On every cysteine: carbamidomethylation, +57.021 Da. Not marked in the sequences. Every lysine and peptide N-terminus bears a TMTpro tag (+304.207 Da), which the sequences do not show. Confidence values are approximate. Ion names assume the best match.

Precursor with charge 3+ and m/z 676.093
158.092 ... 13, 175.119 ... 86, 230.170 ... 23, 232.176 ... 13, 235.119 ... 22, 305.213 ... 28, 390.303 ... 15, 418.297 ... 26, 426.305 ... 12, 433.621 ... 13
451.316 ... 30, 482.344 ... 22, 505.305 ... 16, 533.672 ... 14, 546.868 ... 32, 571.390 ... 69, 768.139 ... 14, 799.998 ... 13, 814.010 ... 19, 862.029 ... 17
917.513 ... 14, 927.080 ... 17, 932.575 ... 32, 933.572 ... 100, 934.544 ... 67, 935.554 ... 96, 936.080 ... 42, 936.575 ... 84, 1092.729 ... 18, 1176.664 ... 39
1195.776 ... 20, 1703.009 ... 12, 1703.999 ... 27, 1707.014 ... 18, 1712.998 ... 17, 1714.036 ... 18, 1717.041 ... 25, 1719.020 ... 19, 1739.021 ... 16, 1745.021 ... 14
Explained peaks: 158.092 [y1-NH3] | 175.119 [y1] | 305.213 [intact tag] | 390.303 [a1] | 418.297 [b1] | 482.344 [b3 2+] | 546.868 [b4 2+] | 571.390 [y5] | 917.513 [y8-NH3] | 934.544 [y8] | 1092.729 [b4] | 1176.664 [y10]
Peptide: LKLEPHEGLLLR (0.99)
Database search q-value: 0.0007
Protein: Amino acid transporter heavy chain SLC3A2 (SLC3A2, P08195)
Position in protein: 614-625
Observed mass: 2025.257 Da
Residues the ladder does not order: P5-E7, G8-L11

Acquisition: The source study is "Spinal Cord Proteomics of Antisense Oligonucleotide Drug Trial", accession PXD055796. The sample analysed here came from Homo sapiens. Conditions of this sample: run type: fraction series; material: spinal cord tissue; extract: high-pH reversed-phase peptide fraction; fraction: 23. The sample was digested using trypsin. Mass spectrometer Orbitrap Astral, fragmentation HCD.